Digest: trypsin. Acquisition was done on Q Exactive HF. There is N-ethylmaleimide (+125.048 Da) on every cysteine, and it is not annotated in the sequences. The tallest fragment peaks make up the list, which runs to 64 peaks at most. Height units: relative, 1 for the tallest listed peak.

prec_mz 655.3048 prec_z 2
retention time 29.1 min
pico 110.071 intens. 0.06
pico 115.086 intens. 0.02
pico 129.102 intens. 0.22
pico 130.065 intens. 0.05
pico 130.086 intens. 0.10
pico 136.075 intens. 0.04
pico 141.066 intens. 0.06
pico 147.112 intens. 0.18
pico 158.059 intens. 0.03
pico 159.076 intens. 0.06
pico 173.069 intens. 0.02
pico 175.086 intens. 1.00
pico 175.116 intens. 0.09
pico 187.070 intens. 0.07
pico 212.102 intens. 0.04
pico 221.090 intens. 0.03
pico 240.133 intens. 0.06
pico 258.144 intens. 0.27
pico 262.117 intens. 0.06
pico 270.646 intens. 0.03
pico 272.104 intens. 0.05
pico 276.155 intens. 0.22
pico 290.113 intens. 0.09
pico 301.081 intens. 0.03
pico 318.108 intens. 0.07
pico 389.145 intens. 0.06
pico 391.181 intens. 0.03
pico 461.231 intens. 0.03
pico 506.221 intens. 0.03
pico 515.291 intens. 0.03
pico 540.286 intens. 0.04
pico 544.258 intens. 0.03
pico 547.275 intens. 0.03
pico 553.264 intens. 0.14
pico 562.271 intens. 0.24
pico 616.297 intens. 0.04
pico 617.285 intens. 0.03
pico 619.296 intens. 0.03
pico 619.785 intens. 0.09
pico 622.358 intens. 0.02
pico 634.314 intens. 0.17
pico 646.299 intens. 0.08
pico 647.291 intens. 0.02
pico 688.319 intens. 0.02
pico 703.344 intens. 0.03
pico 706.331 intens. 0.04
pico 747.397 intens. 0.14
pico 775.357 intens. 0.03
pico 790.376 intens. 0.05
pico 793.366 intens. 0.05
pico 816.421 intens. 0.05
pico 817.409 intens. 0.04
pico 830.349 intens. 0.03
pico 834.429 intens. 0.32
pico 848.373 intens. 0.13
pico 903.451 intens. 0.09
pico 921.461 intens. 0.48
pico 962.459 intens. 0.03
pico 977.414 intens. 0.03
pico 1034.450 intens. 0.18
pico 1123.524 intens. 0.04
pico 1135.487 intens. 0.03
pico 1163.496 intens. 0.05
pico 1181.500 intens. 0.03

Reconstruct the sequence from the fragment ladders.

From precursor m/z 655.3048 and charge 2+, the neutral mass comes to 1308.595 Da.

The y ions, taken from the C-terminus, build up from water plus a proton (19.018):
y1 147.112: +128.094 = K
y2 276.155: +129.043 = E
y3 391.181: +115.026 = D
y5 634.314: +243.133 = a gap (could be D + K, or R + S, in either order)
y6 747.397: +113.083 = L/I
y7 834.429: +87.032 = S
y8 921.461: +87.032 = S
y? 1123.524: +202.063 = a gap (could be A + M, or D + S, in either order)
Taking the last y ion from MH+ leaves 186.08 = a gap (could be W, or A + D, or E + G, in either order)

b ions read from the N-terminal end; the starting point is a proton (1.007):
b? 187.070: +186.063 = a gap (could be W, or A + D, or E + G, in either order)
b? 389.145: +202.075 = a gap (could be A + M, or D + S, in either order)
b? 1034.450: +645.305 = a stretch that the mass alone does not identify
b? 1163.496: +129.046 = E
(MH+ - H2O) less the final b ion: 128.10 = K

The steps fix {186.063}{202.075}SSL{243.133}DEK, where a mass stands for residues that they leave open. Any L could be I.

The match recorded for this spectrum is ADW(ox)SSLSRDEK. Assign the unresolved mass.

AD accounts for the 186.063 gap (calc. 186.064).
W(ox) accounts for the 202.075 gap (calc. 202.074).
SR accounts for the 243.133 gap (calc. 243.133).
Whole peptide: calculated 1308.595 Da, measured 1308.595.

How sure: 90%
Matched peaks:
y8	921.461
y7	834.429
y2-H2O	258.144
y9 2+	562.271
y2	276.155
y1-H2O	129.102
b9	1034.450
y1	147.112
y5	634.314
y6	747.397
y9-H2O 2+	553.264
y1-NH3	130.086
W(ox)S internal	290.113
y8-H2O	903.451
y10 2+	619.785
precursor-H2O 2+	646.299
b2	187.070
DW(ox) internal	318.108
b3	389.145
W(ox)S-CO internal	262.117
a2	159.076
W(ox)S-H2O internal	272.104
y7-H2O	816.421
b10	1163.496
y5-H2O	616.297
y7-NH3	817.409
y9	1123.524
y3	391.181
y8 2+	461.231
y5-NH3	617.285